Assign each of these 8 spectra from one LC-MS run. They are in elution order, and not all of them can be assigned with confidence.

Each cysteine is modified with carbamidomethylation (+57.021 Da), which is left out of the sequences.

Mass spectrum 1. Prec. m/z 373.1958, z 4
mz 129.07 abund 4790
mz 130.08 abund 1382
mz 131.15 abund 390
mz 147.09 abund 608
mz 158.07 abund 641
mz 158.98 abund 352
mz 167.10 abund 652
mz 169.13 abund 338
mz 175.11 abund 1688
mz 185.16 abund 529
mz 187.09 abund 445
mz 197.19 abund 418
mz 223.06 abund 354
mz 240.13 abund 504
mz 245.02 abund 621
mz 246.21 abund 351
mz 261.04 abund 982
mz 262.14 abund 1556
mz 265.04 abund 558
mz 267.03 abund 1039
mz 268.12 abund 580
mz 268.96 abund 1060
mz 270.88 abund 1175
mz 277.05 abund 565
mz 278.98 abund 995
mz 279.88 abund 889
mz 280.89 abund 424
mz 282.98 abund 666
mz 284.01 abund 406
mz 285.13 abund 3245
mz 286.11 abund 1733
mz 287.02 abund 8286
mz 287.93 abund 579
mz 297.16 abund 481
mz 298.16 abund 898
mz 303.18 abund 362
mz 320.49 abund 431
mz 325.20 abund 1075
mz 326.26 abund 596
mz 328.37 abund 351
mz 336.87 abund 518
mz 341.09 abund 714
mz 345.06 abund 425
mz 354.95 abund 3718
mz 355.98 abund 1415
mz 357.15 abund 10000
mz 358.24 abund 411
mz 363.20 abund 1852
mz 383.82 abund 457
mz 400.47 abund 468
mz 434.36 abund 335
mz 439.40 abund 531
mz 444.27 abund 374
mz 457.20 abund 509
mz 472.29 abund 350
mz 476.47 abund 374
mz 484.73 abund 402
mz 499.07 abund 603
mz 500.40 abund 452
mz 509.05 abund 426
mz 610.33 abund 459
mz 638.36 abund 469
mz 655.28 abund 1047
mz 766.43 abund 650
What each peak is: none made
Proposed peptides: none found

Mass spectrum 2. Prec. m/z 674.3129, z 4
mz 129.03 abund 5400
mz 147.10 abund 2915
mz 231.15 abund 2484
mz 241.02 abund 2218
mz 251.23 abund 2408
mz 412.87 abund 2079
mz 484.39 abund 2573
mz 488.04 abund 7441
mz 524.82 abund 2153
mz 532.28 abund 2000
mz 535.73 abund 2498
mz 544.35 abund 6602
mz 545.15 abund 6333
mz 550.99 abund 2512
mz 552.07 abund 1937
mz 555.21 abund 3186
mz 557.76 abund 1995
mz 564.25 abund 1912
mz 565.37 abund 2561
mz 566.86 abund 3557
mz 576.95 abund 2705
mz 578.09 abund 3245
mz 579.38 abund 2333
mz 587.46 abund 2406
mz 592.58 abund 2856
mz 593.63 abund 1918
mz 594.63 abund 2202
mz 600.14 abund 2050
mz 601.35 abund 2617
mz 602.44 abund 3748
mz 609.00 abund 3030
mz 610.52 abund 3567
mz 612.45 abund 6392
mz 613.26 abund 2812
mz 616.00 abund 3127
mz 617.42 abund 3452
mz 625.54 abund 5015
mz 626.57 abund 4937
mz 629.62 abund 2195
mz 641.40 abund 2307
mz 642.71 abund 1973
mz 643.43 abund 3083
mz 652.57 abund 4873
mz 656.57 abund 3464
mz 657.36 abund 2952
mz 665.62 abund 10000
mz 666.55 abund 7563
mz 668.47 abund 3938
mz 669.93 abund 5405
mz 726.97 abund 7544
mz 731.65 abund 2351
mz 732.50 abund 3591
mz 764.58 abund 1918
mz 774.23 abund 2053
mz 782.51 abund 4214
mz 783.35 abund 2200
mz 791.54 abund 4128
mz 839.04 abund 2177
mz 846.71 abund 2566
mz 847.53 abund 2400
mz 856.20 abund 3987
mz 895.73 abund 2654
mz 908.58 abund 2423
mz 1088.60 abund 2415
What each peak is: y(1)-H2O at 129.03, y(1) at 147.10, y(2)-NH3 at 231.15, b(4) at 484.39, b(5) at 555.21, y(5) at 565.37, y(12)^2+ at 612.45, y(14)^2+ at 726.97, y(7) at 764.58, y(15)^2+ at 791.54, y(16)^2+ or y(24)^3+ at 856.20, y(9) at 908.58
Proposed peptides:
#1 KLEIAEDGQEENDGEEGSKAETSTK | 0.90

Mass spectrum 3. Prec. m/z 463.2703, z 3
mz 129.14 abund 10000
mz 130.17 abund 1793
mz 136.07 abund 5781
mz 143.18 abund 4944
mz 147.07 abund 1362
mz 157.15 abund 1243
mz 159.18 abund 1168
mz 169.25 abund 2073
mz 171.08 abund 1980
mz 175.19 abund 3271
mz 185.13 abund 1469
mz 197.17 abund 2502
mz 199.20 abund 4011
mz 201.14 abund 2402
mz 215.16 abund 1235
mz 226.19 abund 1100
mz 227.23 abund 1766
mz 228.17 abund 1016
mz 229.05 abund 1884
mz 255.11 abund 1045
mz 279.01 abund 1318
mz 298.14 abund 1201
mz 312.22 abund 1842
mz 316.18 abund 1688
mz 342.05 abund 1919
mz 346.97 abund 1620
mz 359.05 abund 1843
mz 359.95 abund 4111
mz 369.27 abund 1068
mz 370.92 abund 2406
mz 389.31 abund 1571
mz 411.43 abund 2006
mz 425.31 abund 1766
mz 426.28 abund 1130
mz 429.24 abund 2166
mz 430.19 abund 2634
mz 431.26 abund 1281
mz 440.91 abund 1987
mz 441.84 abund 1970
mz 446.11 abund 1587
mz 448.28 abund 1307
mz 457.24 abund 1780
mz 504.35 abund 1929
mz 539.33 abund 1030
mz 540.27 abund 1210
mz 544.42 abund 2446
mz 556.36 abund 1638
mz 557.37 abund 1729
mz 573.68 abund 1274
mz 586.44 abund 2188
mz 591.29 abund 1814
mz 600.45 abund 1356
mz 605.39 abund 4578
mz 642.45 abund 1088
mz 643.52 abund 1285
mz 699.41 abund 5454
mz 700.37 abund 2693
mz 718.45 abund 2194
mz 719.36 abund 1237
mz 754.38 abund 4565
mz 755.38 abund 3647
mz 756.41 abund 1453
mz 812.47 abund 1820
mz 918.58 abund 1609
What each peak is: y(1)-H2O at 129.14, y(1) at 147.07, y(6)^2+ at 359.95, y(3) at 389.31, y(4) at 504.35, b(5)-H2O at 539.33, b(5) or b(10)^2+ at 557.37, y(5) at 605.39, y(6) at 718.45, y(6) isotope at 719.36, y(8) at 918.58
Proposed peptides:
#1 KLPMSLLTDNKK | 0.98

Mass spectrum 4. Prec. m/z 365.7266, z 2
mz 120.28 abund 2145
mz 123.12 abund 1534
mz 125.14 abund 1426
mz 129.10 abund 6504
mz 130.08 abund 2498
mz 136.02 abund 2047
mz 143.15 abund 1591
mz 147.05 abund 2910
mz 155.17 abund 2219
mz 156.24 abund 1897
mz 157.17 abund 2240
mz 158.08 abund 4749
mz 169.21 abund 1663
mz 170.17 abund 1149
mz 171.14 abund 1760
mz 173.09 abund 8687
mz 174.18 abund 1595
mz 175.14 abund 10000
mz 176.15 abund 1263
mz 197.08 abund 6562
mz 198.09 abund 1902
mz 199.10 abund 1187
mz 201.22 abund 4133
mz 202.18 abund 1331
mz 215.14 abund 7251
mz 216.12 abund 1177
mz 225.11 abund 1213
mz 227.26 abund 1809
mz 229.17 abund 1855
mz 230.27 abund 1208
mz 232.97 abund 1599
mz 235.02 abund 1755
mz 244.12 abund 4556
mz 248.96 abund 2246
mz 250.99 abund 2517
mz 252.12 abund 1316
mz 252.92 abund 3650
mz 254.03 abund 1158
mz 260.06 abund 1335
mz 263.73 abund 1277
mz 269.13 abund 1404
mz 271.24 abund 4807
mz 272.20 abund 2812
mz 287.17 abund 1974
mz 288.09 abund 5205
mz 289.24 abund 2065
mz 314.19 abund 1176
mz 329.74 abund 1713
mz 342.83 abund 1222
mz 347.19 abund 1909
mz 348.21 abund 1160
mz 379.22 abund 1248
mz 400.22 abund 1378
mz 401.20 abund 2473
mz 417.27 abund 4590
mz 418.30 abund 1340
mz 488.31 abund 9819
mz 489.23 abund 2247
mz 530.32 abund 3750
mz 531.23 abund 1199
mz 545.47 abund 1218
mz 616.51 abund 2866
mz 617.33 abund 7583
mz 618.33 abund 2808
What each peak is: y(1)-H2O at 129.10, y(1) at 147.05, b(2) at 227.26, y(5)^2+ at 252.92, y(3)-H2O at 271.24, b(3) at 314.19, y(4) at 417.27, y(4) isotope at 418.30, y(6) at 617.33, y(6) isotope at 618.33
Proposed peptides:
#1 LISQAAK | 0.65
#2 EAIKAAK | 0.05
#3 EALKAAK | 0.05
#4 other | 0.25

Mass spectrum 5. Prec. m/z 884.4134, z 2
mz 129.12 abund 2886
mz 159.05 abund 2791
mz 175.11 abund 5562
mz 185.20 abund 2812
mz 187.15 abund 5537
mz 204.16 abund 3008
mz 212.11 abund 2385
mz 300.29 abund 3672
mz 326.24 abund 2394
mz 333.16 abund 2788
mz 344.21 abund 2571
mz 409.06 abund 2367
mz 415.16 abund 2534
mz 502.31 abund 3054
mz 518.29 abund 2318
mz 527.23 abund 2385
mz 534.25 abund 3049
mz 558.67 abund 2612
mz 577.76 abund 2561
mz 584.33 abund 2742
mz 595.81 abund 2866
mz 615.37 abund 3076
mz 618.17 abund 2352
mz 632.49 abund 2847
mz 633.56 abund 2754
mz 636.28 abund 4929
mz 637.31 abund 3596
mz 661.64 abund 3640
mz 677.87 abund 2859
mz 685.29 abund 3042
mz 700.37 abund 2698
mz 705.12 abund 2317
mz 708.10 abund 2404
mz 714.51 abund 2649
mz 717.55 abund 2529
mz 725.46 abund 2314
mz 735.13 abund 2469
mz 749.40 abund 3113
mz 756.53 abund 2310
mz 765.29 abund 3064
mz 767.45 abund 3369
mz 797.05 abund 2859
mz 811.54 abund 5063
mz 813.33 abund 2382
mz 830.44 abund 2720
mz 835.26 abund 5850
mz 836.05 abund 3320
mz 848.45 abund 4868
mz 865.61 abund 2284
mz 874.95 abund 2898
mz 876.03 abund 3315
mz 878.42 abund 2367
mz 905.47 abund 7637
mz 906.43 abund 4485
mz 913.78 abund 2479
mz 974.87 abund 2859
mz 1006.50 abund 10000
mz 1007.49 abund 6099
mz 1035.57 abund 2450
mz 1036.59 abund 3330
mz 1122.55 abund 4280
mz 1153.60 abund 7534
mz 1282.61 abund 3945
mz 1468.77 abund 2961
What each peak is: a(2) at 159.05, y(1) at 175.11, b(2) at 187.15, b(3) at 300.29, b(4) at 415.16, y(10)^2+ at 577.76, b(6) at 615.37, y(5) at 636.28, y(13)^2+ at 735.13, y(7)-H2O at 830.44, y(7) at 848.45, y(8) at 905.47, y(8) isotope at 906.43, y(9) at 1006.50, y(9) isotope at 1007.49, y(10) at 1153.60, y(11) at 1282.61, y(13) at 1468.77
Proposed peptides:
#1 DAIDAEFTGPDGEKFR | 0.99

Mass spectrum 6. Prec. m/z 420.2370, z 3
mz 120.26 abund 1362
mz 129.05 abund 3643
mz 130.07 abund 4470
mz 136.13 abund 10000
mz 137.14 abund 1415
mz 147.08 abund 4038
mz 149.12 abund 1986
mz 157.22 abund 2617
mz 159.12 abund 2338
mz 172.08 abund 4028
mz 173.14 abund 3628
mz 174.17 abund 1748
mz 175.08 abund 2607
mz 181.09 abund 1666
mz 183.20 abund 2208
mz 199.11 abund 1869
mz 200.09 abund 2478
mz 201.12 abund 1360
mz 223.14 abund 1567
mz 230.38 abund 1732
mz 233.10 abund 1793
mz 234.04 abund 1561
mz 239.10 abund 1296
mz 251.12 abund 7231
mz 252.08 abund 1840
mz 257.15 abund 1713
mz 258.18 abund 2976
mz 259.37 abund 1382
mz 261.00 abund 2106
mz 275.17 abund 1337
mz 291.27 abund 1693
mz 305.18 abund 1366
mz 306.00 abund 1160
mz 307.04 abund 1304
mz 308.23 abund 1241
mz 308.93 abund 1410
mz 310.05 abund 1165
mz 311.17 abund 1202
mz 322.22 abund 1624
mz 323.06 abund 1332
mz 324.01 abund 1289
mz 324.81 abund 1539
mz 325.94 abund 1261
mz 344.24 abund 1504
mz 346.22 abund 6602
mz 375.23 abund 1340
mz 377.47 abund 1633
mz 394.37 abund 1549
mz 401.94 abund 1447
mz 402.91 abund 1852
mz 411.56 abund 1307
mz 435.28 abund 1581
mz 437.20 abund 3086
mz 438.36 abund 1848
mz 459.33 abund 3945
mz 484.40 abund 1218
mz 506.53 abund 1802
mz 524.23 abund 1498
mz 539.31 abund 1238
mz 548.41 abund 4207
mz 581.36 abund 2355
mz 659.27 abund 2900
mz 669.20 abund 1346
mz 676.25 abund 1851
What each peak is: y(1)-H2O at 129.05, y(1)-NH3 at 130.07, Imm-Y at 136.13, y(1) at 147.08, Imm-W at 159.12, a(2) at 223.14, b(2)-H2O at 233.10, b(2) at 251.12, y(2)-H2O at 257.15, y(2) at 275.17, b(5)^2+ at 344.24, y(3) at 346.22, b(3) at 437.20, y(4) at 459.33, b(4) at 524.23
Proposed peptides:
#1 LHWSYLLAQK | 0.99

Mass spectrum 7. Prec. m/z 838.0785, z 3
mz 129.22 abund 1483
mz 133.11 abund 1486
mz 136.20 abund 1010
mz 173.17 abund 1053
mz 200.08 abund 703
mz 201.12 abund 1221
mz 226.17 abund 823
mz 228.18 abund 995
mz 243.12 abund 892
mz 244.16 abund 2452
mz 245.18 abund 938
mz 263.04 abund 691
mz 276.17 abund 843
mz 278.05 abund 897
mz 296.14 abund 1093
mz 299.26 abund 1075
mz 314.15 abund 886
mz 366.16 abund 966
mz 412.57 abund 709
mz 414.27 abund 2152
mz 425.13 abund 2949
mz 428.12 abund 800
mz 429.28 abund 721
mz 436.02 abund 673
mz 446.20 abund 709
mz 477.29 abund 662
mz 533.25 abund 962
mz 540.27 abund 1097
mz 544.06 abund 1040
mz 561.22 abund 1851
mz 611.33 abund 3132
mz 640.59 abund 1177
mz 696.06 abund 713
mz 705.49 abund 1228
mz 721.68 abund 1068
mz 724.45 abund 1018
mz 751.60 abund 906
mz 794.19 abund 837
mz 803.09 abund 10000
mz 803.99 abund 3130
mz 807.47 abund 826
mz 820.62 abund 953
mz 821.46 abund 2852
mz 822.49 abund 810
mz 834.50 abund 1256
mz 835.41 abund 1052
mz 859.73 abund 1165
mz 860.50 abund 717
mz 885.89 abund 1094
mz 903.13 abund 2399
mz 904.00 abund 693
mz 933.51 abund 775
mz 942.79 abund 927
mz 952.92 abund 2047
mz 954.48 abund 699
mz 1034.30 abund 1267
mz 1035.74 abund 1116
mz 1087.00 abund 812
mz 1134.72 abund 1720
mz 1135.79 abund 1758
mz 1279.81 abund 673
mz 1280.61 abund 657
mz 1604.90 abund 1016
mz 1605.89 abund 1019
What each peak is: Imm-Y at 136.20, b(2)-H2O at 226.17, b(2) at 244.16, b(3)-NH3 at 314.15, b(4)-H2O at 428.12, b(4) at 446.20, b(10)-H2O^2+ at 544.06, y(10)^2+ at 640.59, y(11)-H2O^2+ at 696.06, y(13)^2+ at 803.09, y(6) at 834.50, y(14)^2+ at 859.73, y(15)^2+ at 903.13, y(16)^2+ at 952.92, y(17)^2+ at 1034.30, y(10) at 1279.81, y(10) isotope at 1280.61, y(13) at 1604.90, y(13) isotope at 1605.89
Proposed peptides:
#1 DQSDYVSIPVEGPYKPVHYRY | 0.90

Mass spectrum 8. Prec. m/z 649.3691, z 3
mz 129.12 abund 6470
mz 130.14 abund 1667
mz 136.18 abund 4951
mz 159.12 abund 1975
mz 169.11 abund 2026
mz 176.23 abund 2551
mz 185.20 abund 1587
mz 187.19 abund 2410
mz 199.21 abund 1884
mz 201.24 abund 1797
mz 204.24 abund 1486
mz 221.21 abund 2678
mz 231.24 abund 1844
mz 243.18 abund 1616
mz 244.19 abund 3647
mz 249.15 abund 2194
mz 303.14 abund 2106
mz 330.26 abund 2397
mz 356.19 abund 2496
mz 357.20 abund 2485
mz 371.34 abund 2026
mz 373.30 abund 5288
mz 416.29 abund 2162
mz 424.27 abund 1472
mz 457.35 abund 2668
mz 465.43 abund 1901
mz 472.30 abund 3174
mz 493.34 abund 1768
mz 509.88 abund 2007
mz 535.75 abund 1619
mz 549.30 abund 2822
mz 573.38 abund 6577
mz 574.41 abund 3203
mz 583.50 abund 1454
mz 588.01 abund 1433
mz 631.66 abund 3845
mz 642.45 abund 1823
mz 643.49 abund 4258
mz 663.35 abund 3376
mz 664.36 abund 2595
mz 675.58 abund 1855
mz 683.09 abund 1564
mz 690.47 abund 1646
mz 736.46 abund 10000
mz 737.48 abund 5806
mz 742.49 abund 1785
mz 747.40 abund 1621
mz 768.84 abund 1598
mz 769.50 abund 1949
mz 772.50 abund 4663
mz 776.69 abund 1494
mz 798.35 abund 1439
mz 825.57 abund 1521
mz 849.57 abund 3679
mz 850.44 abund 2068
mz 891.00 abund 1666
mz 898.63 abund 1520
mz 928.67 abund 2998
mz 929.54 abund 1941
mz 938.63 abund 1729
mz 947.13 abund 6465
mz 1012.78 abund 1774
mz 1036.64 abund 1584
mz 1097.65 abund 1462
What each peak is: Imm-Y at 136.18, Imm-W at 159.12, y(3)^2+ at 187.19, y(3) at 373.30, y(4) at 472.30, b(9)^2+ at 549.30, y(5) at 573.38, y(5) isotope at 574.41, prec-H2O^3+ at 643.49, y(6) at 736.46, y(6) isotope at 737.48, b(6) at 742.49, y(7) at 849.57, y(7) isotope at 850.44, b(9) at 1097.65
Proposed peptides:
#1 VKNWITINQLYTVPTR | 0.80
#2 other | 0.20

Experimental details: Sample origin: Arabidopsis thaliana. The study asks how CLE45 peptide signalling through the receptor kinase BAM3 regulates its downstream effector MAKR5 in Arabidopsis vascular development. MAKR5-GFP was immunoprecipitated from wild-type or bam3-2 backgrounds after mock or CLE45 treatment in three experiments (roots, seedlings, VISUAL-assay cotyledons). Interactors and MAKR5 phosphorylation were analysed by LC-MS/MS. Sample conditions: treatment: mock; material: seedlings; time: 2 h treatment; extract: anti-GFP immunoprecipitate, MAKR5 gel band 60-100 kDa. The protease used was trypsin. Which instrument? Orbitrap Fusion. Fragments were measured at unit resolution, so match them within 0.5 m/z.